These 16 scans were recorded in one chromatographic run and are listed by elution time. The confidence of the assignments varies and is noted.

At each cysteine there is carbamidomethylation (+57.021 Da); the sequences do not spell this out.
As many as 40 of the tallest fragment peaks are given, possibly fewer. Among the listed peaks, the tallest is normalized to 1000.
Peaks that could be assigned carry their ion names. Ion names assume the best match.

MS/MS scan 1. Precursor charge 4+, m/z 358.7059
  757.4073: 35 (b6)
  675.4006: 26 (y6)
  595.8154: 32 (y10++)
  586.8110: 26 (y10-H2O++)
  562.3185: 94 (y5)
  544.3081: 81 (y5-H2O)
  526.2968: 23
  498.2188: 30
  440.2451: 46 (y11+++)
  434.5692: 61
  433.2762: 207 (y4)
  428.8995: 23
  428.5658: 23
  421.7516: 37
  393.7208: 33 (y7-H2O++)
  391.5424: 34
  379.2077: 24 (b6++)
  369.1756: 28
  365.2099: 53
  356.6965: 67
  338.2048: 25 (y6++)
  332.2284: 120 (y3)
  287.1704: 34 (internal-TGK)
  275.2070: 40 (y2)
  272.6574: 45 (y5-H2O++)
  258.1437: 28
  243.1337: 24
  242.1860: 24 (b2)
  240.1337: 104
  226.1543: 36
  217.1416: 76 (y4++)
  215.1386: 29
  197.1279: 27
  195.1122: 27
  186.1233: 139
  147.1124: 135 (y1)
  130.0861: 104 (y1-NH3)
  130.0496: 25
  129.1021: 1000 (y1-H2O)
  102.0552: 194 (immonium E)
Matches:
- LKEKEELETGKK (99%)
Matched intensity: 75%
Residues whose order the peaks leave open: E3-E6

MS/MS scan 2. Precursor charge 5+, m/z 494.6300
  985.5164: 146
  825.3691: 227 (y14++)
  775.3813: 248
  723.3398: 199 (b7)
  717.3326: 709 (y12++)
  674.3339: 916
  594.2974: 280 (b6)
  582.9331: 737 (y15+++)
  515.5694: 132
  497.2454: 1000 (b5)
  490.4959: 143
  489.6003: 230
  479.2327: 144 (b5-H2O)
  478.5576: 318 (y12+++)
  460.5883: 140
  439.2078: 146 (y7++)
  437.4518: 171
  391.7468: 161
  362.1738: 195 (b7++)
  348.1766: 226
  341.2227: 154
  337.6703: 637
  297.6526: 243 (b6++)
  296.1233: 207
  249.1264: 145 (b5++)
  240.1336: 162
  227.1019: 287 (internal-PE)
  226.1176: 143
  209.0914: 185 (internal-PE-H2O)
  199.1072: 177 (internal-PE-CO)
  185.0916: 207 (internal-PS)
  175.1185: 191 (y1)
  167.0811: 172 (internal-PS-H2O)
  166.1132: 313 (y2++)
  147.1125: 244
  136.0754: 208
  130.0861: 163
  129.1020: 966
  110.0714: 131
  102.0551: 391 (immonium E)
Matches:
- AGRPDPEPSEPSKEDQESSDRR (90%)
Matched intensity: 53%
Residues whose order the peaks leave open: A1-D5, S9-E10, P11-D15, Q16-D20

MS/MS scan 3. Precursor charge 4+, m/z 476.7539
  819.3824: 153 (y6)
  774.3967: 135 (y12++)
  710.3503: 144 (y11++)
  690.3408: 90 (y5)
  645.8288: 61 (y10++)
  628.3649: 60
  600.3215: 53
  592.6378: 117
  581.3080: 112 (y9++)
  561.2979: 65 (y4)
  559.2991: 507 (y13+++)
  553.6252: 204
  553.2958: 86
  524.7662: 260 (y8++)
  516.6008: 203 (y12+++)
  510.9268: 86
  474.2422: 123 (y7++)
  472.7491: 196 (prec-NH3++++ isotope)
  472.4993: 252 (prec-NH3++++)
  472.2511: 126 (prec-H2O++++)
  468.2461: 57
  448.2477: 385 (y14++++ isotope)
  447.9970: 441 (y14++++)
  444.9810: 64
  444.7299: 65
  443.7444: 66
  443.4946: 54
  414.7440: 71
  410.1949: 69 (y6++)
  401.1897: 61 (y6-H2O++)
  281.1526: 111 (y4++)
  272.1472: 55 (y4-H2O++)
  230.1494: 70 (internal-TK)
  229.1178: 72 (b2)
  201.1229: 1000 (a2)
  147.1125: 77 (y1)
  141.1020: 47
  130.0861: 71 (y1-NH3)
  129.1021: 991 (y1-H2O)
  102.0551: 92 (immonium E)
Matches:
- DIKKEEITKEEEREK (99%)
Matched intensity: 85%
Residues whose order the peaks leave open: E12-E14

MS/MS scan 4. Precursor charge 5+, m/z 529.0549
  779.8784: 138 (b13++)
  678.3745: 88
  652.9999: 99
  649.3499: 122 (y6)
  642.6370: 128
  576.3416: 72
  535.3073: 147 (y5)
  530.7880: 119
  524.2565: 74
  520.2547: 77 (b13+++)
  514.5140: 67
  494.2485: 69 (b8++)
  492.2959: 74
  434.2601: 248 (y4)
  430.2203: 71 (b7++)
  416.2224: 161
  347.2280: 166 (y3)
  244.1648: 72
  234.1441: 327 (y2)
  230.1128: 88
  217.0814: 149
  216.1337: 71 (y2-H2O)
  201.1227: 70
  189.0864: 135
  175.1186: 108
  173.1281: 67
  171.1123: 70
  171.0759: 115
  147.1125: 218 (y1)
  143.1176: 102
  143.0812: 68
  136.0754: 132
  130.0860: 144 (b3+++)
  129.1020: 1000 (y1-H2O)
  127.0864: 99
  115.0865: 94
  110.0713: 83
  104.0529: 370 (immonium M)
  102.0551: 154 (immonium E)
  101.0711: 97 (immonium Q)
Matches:
- MKKEDNIQAKEENMDTSNTSISK (90%)
Matched intensity: 59%
Residues whose order the peaks leave open: M1-K3, E4-I7, A9-N13, M14-S17

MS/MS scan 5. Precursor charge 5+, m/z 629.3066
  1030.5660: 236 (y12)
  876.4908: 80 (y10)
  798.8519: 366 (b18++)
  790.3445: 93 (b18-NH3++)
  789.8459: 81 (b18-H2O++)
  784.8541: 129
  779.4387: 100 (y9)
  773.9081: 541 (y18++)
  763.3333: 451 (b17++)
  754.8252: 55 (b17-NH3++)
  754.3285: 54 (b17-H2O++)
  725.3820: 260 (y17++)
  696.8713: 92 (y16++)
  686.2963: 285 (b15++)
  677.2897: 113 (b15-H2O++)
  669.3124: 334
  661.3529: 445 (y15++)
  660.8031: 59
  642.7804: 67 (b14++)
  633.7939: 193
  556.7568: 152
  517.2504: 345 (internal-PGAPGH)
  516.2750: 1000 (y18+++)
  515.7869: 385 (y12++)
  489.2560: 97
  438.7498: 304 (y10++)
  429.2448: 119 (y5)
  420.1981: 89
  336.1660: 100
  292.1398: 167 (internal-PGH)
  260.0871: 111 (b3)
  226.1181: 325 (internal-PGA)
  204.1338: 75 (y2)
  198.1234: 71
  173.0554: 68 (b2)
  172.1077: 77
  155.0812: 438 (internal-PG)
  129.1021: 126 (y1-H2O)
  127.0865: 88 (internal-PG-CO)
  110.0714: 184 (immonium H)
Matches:
- DGSPGGKGDRGENGSPGAPGAPGHPGPPGPVGPAGK (90%)
Matched intensity: 84%
Residues whose order the peaks leave open: D1-G2, P4-G14, P16-G17, P22-H24, P25-G26, P28-V31, G32-A34, G35-K36

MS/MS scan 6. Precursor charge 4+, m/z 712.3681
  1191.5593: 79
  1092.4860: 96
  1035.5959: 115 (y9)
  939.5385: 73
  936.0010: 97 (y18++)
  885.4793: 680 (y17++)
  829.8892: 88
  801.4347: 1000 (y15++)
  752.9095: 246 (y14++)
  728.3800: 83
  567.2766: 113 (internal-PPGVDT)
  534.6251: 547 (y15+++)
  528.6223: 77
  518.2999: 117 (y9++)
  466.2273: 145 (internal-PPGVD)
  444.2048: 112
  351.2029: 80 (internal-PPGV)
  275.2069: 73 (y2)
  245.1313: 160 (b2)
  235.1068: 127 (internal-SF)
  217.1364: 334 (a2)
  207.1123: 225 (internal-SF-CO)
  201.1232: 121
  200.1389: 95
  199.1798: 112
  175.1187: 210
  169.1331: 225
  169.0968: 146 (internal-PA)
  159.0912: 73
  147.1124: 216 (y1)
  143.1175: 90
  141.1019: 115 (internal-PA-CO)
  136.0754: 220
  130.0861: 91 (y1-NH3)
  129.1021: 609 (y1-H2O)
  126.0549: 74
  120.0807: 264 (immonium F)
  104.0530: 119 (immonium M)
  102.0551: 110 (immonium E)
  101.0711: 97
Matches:
- IMNSFGPSAATPAPPGVDTPPPSRPEKK (90%)
Matched intensity: 75%
Residues whose order the peaks leave open: I1-M2, N3-A10, P12-A13, P15-T19, P20-E26

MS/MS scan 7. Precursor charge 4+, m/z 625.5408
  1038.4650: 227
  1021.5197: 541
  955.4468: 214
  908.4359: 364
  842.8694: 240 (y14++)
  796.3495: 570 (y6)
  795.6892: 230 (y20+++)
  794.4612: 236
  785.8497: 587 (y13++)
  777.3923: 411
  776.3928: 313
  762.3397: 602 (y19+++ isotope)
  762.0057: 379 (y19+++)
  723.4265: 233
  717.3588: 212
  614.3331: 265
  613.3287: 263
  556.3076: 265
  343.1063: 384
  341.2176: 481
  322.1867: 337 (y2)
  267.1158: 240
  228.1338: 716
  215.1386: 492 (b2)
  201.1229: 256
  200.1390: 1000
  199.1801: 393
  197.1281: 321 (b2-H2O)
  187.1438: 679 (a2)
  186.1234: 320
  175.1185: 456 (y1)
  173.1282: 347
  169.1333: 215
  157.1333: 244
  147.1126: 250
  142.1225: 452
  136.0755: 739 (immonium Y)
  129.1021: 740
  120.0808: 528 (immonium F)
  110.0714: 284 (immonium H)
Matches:
- LTALDYHNPAGFNCKDETEFR picked at isotope +1 (90%)
Matched intensity: 40%
Residues whose order the peaks leave open: A3-H7, P9-K15, D16-E19

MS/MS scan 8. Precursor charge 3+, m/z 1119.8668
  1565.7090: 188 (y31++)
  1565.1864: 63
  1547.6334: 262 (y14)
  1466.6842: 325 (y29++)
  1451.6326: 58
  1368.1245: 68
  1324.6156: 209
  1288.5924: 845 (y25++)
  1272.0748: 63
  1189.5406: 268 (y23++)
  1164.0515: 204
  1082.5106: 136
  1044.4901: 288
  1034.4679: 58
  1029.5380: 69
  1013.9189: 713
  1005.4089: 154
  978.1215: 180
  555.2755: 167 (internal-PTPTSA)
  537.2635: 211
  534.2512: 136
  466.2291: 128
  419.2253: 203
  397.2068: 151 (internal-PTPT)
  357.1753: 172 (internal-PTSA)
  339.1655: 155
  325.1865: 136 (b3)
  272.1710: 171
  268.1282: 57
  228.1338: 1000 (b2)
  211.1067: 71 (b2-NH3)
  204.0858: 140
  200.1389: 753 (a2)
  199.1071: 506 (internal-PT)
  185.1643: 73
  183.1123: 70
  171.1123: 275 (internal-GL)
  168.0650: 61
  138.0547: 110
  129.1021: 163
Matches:
- NLPTPTSAPTPGLAQGVHAPSTCSYMEATASSR (60%)

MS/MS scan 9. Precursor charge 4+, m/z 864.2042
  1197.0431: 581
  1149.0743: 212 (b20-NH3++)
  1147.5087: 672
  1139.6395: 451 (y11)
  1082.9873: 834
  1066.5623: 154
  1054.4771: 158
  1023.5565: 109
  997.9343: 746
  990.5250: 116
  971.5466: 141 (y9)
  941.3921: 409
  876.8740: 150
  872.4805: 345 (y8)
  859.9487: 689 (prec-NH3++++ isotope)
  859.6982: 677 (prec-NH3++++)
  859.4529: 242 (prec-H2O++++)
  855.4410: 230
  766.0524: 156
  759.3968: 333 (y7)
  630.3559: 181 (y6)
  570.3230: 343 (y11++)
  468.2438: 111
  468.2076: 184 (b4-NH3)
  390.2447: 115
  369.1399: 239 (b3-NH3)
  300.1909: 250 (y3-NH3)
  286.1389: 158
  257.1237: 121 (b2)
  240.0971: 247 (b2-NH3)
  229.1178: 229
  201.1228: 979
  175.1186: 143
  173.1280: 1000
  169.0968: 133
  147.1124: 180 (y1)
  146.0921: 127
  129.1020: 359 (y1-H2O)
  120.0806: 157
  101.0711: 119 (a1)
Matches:
- QQEVIADKQMSVKEDLDKVEPAVIEAQNAVK picked at isotope +1 (60%)

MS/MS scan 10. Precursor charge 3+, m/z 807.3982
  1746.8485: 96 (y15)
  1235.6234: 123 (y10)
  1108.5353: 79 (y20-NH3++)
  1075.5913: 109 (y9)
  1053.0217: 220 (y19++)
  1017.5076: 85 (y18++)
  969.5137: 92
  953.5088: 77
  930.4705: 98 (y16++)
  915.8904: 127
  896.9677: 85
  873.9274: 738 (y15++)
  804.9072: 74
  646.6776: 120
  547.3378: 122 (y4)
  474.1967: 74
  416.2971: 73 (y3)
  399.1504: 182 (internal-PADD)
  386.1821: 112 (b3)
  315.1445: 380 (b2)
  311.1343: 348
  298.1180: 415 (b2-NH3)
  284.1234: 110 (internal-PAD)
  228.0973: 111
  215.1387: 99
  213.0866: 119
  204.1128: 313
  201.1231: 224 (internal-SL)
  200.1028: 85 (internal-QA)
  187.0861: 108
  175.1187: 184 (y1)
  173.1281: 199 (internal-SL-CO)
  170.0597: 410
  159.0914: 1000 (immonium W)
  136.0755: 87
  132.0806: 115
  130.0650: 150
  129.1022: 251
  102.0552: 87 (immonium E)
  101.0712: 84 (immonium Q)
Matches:
- WQASSLPADDLCTENAIMLKR picked at isotope +1 (90%)
Matched intensity: 63%
Residues whose order the peaks leave open: W1-Q2, P7-L11, T13-I17, L19-K20

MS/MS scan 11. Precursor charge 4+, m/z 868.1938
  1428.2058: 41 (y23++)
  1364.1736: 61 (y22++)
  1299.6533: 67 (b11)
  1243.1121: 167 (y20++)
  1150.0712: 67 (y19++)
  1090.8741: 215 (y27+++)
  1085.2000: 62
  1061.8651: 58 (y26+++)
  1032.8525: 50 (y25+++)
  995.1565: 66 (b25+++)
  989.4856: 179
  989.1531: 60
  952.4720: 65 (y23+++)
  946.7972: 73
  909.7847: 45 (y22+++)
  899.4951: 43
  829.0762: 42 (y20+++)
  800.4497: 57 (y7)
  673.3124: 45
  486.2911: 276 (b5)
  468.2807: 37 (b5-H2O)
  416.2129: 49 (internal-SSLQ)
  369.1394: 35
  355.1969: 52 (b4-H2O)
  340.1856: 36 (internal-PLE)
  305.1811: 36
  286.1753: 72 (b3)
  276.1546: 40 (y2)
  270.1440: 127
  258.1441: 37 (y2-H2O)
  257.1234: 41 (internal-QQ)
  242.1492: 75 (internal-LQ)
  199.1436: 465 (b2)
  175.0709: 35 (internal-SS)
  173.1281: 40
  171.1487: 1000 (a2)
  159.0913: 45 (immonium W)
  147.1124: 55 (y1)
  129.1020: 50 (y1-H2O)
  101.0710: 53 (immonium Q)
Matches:
- VVSSLQQEIWEEEDLNRKEIQDSQVPLEK picked at isotope +1 (90%)
Matched intensity: 83%
Residues whose order the peaks leave open: E8-I9, E12-D22, S23-V25, P26-L27

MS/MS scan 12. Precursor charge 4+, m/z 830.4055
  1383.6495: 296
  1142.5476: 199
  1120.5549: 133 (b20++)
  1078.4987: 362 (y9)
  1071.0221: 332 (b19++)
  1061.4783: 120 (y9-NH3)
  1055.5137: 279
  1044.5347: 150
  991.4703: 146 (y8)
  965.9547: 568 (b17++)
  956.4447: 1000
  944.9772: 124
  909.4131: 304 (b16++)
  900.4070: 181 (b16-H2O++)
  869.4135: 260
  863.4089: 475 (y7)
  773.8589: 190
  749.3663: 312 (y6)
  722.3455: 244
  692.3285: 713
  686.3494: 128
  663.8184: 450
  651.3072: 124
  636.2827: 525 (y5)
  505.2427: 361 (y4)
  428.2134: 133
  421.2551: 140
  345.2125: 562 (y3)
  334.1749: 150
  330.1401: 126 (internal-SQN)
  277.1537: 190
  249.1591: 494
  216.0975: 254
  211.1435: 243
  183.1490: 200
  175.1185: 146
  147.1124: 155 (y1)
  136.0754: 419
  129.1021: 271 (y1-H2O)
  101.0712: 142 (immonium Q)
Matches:
- SKEITSDTMEQSIHETIPLVSQNIMCPTK picked at isotope +1 (90%)
Matched intensity: 44%
Residues whose order the peaks leave open: S1-T16, P18-L19, P27-T28

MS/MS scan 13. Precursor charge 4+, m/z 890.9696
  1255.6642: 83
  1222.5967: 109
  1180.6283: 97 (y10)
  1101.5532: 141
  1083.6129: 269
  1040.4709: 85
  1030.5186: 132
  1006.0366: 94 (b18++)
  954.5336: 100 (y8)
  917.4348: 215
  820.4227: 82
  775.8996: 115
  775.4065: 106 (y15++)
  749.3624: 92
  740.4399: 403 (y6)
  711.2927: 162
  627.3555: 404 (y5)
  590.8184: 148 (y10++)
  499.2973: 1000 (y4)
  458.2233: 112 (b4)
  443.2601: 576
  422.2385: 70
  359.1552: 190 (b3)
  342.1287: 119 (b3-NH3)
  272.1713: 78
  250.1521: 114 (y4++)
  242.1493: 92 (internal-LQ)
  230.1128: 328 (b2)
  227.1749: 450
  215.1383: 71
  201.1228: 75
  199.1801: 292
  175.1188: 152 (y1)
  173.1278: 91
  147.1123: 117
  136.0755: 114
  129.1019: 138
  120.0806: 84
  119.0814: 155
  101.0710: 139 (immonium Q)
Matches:
- TQEVLQAVAEKVKEESQLPGTGGPEDVLQPVQR picked at isotope +1 (90%)
Matched intensity: 49%
Residues whose order the peaks leave open: T1-Q2, L5-L18, P19-G23, P24-E25, D26-V27, P30-Q32

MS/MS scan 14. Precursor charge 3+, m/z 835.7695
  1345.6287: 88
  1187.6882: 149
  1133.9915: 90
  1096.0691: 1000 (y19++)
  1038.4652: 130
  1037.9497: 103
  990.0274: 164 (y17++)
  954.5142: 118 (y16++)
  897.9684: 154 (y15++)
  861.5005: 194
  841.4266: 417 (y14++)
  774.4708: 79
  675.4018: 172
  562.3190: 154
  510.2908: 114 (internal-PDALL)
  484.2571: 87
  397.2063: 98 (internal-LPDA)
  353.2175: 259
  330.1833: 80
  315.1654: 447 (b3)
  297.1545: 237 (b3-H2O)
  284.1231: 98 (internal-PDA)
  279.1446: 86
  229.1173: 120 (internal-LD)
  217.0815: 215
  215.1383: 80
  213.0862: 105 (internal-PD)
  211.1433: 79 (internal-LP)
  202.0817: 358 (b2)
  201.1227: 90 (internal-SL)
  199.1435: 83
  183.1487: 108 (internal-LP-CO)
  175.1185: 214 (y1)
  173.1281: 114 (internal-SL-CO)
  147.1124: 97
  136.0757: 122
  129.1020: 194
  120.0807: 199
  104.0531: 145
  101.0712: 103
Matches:
- NSLPDALLPNLLDRTPNEEIDR (90%)
Matched intensity: 58%
Residues whose order the peaks leave open: N1-S2, P4-D5, P9-D21

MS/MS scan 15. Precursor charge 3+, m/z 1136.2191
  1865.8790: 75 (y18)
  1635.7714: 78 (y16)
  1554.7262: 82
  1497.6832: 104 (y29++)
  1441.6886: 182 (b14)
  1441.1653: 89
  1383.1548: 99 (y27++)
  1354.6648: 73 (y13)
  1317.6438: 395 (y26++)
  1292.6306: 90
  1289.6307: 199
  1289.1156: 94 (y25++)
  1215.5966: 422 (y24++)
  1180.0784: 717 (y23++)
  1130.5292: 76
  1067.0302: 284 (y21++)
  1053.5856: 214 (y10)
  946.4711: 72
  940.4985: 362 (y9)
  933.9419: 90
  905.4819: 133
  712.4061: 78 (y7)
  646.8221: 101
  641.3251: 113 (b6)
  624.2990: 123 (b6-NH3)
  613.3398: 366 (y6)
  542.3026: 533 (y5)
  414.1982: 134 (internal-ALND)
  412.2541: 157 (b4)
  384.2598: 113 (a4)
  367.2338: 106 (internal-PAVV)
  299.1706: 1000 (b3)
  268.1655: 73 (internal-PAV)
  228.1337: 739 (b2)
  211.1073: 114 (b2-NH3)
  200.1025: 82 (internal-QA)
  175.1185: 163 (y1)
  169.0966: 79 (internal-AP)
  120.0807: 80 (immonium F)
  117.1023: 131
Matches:
- VQALNDMGFAPEPAVVMGHSGEDLPMVAPGNVR picked at isotope +1 (90%)
Matched intensity: 87%
Residues whose order the peaks leave open: V1-Q2, N5-D6, P11-E12, P13-A14, V16-M17, G18-S20, G21-D23, P25-M26, P29-V32

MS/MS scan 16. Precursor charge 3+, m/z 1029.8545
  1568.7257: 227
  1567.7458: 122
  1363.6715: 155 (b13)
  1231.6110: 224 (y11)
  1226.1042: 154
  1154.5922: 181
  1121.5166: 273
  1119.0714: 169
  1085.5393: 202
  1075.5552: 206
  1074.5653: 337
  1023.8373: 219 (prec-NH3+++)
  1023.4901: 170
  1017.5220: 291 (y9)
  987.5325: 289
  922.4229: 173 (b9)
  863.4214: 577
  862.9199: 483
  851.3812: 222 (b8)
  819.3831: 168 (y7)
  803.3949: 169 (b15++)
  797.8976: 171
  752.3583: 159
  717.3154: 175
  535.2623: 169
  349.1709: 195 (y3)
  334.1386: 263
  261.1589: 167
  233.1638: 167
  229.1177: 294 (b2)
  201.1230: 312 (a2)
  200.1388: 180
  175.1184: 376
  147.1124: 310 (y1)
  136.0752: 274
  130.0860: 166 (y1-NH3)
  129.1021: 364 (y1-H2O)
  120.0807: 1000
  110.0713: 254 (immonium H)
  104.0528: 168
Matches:
- DLIDEGHAATQLVNQLHDVVVENNLSDK picked at isotope +1 (40%)
- DLIDEGHAATQLVN(deam)QLHDVVVENNLSDK (25%)
- DLIDEGHAATQLVNQ(deam)LHDVVVENNLSDK (20%)

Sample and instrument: The specimen is from Homo sapiens. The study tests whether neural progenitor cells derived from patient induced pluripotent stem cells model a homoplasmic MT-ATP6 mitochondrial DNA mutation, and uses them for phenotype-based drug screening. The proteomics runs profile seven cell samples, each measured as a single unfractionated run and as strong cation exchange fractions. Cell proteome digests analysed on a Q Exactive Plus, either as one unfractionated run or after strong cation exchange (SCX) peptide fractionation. Sample conditions: method: strong cation exchange fractionation; extract: strong cation exchange peptide fraction; fraction: SCX fraction 5. The digesting enzyme was trypsin. Fragmentation used: HCD.